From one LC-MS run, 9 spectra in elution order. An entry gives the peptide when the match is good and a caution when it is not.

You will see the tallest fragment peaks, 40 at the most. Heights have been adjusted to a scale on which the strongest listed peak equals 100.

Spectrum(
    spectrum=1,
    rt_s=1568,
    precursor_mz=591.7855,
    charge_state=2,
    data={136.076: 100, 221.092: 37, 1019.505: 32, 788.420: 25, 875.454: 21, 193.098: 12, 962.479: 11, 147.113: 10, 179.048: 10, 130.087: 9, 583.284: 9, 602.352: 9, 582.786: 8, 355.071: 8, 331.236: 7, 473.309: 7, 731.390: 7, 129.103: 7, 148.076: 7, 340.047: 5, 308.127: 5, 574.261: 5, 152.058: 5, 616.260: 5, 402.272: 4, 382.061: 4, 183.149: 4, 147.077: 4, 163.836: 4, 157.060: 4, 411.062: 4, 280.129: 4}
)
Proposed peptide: YGSSGEEAAALK
Certainty: 99%
Runners-up: none close
Fragment matches: y1-H2O = 129.103; y1-NH3 = 130.087; Y immonium = 136.076; y1 = 147.113; a2 = 193.098; b2 = 221.092; a3 = 280.129; b3 = 308.127; y3 = 331.236; y4 = 402.272; y5 = 473.309; precursor-H2O++ = 582.786; precursor-H2O++ isotope = 583.284; y6 = 602.352; y7 = 731.390; y8 = 788.420; y9 = 875.454; y10 = 962.479; y11 = 1019.505

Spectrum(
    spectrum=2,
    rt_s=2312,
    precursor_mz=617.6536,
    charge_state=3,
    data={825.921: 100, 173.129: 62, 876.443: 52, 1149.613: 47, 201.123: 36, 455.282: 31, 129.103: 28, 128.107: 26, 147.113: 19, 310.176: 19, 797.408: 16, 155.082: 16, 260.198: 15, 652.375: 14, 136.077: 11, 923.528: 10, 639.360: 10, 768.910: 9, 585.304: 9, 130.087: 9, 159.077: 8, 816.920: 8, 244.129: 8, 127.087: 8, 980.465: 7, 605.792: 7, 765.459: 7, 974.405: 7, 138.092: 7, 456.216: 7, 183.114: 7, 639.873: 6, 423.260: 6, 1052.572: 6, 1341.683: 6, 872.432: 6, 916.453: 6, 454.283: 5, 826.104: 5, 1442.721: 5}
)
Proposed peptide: VTGGGSDKPEGTLGTALYK
Certainty: 99%
Runners-up: none close
Fragment matches: y1-H2O = 129.103; y1-NH3 = 130.087; Y immonium = 136.077; y1 = 147.113; internal-TG = 159.077; a2 = 173.129; b2-H2O = 183.114; b2 = 201.123; internal-DK = 244.129; y2 = 310.176; y3 = 423.260; b10-NH3++ = 456.216; y12++ = 639.360; y6 = 652.375; y7 = 765.459; y15++ = 768.910; y16++ = 797.408; y17-H2O++ = 816.920; y17++ = 825.921; y18++ = 876.443; y9 = 923.528; y10 = 1052.572; y11 = 1149.613

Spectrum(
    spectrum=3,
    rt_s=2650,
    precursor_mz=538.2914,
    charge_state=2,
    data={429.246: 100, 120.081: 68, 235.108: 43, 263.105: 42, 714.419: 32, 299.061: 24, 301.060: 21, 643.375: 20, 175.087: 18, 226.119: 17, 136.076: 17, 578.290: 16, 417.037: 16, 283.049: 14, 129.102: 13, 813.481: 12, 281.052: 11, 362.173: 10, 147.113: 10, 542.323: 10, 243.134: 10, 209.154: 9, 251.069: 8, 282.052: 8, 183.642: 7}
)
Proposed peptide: FDVATIPQGK
Certainty: 99%
Runners-up: none close
Fragment matches: F immonium = 120.081; y1-H2O = 129.102; y1 = 147.113; internal-PQ = 226.119; a2 = 235.108; b2 = 263.105; b3 = 362.173; y4 = 429.246; y5 = 542.323; y6 = 643.375; y7 = 714.419; y8 = 813.481

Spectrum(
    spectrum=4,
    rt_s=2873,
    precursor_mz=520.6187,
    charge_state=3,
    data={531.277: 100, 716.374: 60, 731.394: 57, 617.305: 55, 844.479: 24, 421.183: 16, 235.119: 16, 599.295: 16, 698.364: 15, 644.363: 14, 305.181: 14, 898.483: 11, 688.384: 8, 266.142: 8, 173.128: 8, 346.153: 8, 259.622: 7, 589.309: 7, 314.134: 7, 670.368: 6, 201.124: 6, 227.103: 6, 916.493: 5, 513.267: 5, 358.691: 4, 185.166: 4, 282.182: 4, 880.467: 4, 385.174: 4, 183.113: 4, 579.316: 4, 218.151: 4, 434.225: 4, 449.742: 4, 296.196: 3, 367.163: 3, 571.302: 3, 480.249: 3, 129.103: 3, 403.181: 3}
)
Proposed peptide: KVLAATMNSLASPEK
Certainty: 90%
Runners-up: none close
Fragment matches: y1-H2O = 129.103; internal-SL-CO = 173.128; internal-SL-H2O = 183.113; internal-SL = 201.124; internal-PE = 227.103; y5++ = 266.142; internal-SPE = 314.134; internal-ASPE = 385.174; b9-H2O++ = 449.742; y5-H2O = 513.267; y5 = 531.277; y6 = 644.363; b14-H2O++ = 698.364; y14++ = 716.374; y7 = 731.394; b9-H2O = 898.483; b9 = 916.493

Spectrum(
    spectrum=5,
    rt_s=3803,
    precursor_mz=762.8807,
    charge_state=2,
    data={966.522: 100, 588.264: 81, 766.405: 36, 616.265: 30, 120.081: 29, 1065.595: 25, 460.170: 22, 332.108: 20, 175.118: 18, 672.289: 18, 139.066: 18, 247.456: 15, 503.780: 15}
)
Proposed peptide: TDDQVSLFETTIR
Certainty: 90%
Runners-up: none close
Fragment matches: F immonium = 120.081; y1 = 175.118; b3 = 332.108; b4 = 460.170; y6 = 766.405; y8 = 966.522; y9 = 1065.595

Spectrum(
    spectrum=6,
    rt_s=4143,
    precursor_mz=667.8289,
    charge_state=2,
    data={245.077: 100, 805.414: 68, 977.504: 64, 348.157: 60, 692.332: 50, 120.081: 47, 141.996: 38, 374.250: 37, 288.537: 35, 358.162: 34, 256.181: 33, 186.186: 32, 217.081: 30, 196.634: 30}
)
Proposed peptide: DEITAIGDLMEK
Certainty: 90%
Runners-up: none close
Fragment matches: a2 = 217.081; b2 = 245.077; b3 = 358.162; y6 = 692.332; y7 = 805.414; y9 = 977.504

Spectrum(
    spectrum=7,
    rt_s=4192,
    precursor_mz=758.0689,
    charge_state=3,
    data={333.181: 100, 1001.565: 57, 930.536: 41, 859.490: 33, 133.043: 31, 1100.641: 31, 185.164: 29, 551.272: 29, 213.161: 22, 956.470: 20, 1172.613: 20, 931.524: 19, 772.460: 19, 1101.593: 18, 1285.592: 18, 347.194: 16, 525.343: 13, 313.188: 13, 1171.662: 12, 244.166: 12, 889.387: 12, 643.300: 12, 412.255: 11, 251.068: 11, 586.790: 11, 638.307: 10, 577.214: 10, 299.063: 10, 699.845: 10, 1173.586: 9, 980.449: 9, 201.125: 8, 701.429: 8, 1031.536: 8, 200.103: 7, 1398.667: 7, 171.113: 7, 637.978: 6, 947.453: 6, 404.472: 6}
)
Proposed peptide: VIAGAISSGC(+57.02)NAAVAASAQLLAEK
Certainty: 90%
Runners-up: none close
Fragment matches: C(cam) immonium = 133.043; internal-AV = 171.113; a2 = 185.164; internal-AQ = 200.103; internal-IS = 201.125; b2 = 213.161; internal-AQL = 313.188; y3 = 347.194; b5 = 412.255; b6 = 525.343; y6 = 701.429; y7 = 772.460; y8 = 859.490; y9 = 930.536; y10 = 1001.565; y11 = 1100.641; y12 = 1171.662

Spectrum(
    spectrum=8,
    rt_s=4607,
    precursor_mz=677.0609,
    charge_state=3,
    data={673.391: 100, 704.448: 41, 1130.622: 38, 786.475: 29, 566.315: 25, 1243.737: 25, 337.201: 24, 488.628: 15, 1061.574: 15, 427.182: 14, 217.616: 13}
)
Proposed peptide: LGLLHGIPEEALLPASLASK
Certainty: 60%
Runners-up: something unlisted (40%)
Fragment matches: y7++ = 337.201; internal-PEEA = 427.182; y7 = 673.391; b7 = 704.448; y8 = 786.475; b11 = 1130.622

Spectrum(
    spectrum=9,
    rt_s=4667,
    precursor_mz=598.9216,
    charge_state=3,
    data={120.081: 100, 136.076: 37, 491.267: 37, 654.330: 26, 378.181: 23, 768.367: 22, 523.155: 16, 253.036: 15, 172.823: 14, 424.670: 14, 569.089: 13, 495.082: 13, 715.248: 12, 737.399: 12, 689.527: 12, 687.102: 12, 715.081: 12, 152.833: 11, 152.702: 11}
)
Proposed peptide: EDDYEDLFNYIC(+57.02)AK
Certainty: 90%
Runners-up: none close
Fragment matches: F immonium = 120.081; Y immonium = 136.076; y3 = 378.181; y4 = 491.267; y5 = 654.330; y6 = 768.367

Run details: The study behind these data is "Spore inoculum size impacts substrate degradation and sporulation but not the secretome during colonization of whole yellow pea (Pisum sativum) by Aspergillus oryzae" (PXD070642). The study covers Lathyrus oleraceus and Aspergillus oryzae RIB40. Experimental condition: material: aqueous extract of colonized pea; time: 7 days; medium: whole yellow pea (solid-state fermentation). The digesting enzyme was trypsin. Recorded on Orbitrap Exploris 480.